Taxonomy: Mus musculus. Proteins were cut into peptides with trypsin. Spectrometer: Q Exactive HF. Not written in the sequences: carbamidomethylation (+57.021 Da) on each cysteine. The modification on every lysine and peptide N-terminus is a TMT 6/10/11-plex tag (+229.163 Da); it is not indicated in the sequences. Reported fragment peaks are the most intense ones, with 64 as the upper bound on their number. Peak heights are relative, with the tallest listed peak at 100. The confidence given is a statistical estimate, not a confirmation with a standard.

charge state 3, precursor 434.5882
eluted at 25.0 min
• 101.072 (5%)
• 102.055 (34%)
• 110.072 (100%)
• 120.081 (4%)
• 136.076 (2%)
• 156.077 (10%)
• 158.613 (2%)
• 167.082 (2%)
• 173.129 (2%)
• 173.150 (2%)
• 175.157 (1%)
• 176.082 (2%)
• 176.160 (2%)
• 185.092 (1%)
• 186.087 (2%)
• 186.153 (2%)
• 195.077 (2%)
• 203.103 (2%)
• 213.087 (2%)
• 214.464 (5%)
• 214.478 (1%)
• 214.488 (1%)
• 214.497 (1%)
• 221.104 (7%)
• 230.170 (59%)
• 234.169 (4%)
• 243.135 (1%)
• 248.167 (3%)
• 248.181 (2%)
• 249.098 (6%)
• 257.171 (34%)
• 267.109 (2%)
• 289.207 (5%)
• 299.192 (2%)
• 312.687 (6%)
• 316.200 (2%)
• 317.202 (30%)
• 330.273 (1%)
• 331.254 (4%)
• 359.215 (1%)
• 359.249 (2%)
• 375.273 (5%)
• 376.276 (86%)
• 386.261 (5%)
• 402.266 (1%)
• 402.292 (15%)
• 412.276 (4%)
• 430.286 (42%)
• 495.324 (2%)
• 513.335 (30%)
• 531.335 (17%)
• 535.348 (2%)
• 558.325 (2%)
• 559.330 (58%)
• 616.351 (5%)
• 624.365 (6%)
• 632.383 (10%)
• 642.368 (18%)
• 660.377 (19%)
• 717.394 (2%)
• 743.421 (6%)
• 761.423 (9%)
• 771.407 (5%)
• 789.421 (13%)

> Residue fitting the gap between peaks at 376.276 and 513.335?
The gap equals 137.059 and corresponds to histidine (H), which has a residue mass of 137.059.

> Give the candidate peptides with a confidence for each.
1. SLETEHK [0.99]

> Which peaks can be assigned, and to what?
Imm-E (102.06), Imm-H (110.07), tag ion (230.17), internal LE (243.14), internal EH-H2O (249.10), y_2++ (257.17), internal EH (267.11), a_1 (289.21), y_3-H2O++ (312.69), b_1 (317.20), y_1-NH3 (359.25), y_1 (376.28), a_2 (402.29), b_2-H2O (412.28), b_2 (430.29), y_2-H2O (495.32), y_2 (513.34), a_3 (531.34), b_3 (559.33), y_3-H2O (624.37), a_4 (632.38), b_4 (660.38), y_4 (743.42), a_5 (761.42), b_5-H2O (771.41), b_5 (789.42)

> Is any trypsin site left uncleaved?
Zero missed sites.

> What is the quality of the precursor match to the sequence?
Since the calculated m/z is 434.5870, the error works out to +2.7 ppm.

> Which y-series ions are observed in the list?
y1, y2 and y4.

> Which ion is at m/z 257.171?
The ion y_2++ accounts for m/z 257.171: the last 2 residues (HK), charge 2+.